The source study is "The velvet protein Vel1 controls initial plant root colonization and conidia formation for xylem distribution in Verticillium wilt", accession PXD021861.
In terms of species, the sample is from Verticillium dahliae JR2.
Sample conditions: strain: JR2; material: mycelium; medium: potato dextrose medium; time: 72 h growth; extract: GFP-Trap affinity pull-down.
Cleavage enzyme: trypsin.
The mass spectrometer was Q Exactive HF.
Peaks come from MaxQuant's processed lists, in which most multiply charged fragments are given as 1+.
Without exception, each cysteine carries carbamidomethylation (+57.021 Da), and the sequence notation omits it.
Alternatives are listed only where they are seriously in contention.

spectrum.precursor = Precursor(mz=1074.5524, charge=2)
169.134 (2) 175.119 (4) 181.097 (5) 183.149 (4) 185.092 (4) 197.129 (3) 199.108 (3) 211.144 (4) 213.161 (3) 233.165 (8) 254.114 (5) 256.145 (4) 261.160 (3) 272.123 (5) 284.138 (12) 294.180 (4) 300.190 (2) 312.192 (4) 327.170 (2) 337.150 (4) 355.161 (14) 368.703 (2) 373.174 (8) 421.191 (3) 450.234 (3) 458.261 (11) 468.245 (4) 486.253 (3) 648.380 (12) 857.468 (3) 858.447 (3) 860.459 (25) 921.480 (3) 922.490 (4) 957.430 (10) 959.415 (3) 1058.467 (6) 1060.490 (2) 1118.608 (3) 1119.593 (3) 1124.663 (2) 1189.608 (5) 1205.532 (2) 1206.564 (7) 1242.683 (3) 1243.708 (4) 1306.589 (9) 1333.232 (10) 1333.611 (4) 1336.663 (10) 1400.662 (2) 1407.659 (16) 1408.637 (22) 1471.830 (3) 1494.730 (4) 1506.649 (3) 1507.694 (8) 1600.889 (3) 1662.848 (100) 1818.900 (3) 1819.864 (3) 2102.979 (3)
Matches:
- PSSTLPASAFDTIPDAIAAFR	confident, 99%
Modified residues: none; Elemental formula: C97H150N24O31; Mass error: +0.2 ppm; Intensity explained: 53%; Backbone bonds with an ion: 10 of 20; Neutral mass: 2147.090 Da
Peaks accounted for: 175.12 = y1 +R; 648.38 = y6; 860.46 = y8 +PD; 1189.61 = y11 +DTI; 1336.66 = y12 +F; 1494.73 = y14 +SA; 1662.85 = y16 +PA; 185.09 = b2 +PS; 272.12 = b3 +S; 373.17 = b4 +T; 486.25 = b5 +L; 254.11 = b3-18; 355.16 = b4-18; 468.25 = b5-18; 458.26 = a5; 183.15 = internal-LP-28; 211.14 = internal-LP; 294.18 = internal-TLP-18; 312.19 = internal-TLP